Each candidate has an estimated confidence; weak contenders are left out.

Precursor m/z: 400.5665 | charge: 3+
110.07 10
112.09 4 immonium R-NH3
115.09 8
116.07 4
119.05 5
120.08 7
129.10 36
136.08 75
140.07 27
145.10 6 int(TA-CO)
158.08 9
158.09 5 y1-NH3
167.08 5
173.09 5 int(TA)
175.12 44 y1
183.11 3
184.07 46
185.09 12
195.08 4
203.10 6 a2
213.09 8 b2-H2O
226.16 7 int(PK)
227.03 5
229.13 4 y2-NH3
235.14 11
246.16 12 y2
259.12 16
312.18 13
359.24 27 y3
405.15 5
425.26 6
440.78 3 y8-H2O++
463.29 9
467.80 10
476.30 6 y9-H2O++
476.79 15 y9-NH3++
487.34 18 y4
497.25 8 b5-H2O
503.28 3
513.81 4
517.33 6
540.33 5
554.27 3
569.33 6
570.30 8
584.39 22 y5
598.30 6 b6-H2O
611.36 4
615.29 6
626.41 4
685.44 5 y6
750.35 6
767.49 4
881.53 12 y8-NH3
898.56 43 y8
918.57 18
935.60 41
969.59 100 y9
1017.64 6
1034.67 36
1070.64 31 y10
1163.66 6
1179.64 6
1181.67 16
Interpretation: ETAGRTPKLAR
Probability correct: 0.99
Modified residues: none; Backbone bonds with an ion: 9 of 10; Source protein: Lymphocyte-specific protein 1 (LSP1, P33241); Residues: 239-249; Measured neutral mass: 1198.678 Da; Stretches of unproven order: G4-R5

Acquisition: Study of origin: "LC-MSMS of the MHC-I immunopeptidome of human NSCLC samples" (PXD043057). The material is from Homo sapiens. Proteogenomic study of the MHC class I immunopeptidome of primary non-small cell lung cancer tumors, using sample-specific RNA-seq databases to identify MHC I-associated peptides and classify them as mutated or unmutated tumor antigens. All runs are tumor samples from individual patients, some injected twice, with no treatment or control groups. Sample details: material: lung tumor tissue; clinical group: non-small cell lung carcinoma; extract: MHC class I immunoprecipitation (W6/32), eluted peptides. The experiment did not involve protease digestion of the sample. MS/MS acquired on orbitrap.